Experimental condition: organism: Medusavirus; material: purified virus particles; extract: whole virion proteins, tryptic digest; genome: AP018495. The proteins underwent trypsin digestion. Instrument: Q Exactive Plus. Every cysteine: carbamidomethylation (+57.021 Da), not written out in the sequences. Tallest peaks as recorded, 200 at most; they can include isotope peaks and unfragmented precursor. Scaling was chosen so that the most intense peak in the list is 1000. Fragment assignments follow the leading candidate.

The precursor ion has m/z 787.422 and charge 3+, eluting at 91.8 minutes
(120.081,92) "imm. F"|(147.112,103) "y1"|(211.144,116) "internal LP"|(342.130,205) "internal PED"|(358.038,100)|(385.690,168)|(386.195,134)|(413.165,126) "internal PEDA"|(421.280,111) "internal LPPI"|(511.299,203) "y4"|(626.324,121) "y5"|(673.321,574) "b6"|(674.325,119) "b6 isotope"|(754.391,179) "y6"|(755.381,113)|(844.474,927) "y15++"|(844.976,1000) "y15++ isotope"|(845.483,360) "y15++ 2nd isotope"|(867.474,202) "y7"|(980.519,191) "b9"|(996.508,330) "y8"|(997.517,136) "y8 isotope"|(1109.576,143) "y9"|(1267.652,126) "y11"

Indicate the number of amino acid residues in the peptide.
21 residues in total.

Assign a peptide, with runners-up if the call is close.
FPEDALPPILSALEIQDHNIK
P(correct): 99%
Next best: none in contention